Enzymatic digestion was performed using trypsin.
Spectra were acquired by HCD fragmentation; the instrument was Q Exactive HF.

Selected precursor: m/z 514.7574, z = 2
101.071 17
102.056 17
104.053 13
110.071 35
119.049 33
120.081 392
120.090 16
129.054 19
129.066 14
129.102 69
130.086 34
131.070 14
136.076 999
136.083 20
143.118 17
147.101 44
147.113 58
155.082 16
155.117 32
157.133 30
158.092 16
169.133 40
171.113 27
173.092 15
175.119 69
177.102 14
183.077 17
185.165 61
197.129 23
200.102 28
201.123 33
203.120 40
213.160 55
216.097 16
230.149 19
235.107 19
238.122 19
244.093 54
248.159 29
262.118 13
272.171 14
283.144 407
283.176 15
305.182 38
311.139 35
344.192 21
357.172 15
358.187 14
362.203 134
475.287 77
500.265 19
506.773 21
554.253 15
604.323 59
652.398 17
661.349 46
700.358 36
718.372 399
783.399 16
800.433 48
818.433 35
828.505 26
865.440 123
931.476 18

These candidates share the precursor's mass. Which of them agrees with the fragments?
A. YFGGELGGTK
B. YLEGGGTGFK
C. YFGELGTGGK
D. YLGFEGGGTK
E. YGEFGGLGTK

Choose A, YFGGELGGTK. Compare the matched b and y ions: 10 for A, 2 for B, 6 for C, 5 for D and 5 for E.

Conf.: firm
Peak annotations: 102.056 immonium E; 120.081 immonium F; 129.102 y1-H2O+; 130.086 y1-NH3+; 136.076 immonium Y; 143.118 internal-LG-CO; 147.113 y1+; 171.113 internal-LG; 216.097 internal-GGT; 230.149 y2-H2O+; 244.093 internal-GGE; 248.159 y2+; 262.118 internal-FGG; 283.144 a2+; 305.182 y3+; 311.139 b2+; 344.192 y4-H2O+; 362.203 y4+; 475.287 y5+; 604.323 y6+; 661.349 y7+; 700.358 y8-H2O+; 718.372 y8+; 865.440 y9+